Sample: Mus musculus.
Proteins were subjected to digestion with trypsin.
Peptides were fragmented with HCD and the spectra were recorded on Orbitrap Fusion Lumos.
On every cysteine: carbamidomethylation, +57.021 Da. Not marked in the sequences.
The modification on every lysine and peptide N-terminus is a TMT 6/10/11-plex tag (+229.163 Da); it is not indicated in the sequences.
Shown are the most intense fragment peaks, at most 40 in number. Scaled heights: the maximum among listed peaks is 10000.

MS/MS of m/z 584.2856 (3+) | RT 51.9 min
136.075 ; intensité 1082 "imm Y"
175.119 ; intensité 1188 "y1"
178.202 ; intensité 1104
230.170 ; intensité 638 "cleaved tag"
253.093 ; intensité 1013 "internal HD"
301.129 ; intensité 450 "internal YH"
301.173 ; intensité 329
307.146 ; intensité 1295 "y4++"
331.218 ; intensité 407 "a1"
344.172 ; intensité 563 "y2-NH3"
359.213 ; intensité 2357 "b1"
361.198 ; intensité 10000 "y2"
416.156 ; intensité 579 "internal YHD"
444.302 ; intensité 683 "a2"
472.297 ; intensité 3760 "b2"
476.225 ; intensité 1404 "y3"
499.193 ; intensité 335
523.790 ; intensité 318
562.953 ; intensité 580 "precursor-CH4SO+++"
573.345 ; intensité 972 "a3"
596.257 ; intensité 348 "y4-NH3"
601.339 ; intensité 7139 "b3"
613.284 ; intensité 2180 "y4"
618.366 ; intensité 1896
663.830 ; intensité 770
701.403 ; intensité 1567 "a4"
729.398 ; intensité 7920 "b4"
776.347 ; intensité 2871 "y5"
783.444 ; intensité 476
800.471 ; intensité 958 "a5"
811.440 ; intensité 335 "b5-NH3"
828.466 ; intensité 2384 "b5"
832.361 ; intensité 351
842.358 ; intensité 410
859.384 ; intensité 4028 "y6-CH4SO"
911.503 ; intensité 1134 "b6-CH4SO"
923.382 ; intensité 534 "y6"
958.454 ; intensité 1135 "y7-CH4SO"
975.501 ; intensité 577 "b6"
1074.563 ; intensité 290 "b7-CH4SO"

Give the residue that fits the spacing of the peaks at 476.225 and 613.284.
A gap of 137.059 fits histidine (H), residue mass 137.059.

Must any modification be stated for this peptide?
Yes; oxidation on M6.

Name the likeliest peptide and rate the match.
EIEQVM(+15.99)YHDWR
Confidence: 0.99

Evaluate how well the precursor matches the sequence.
Since the calculated m/z is 584.2855, the error works out to +0.1 ppm.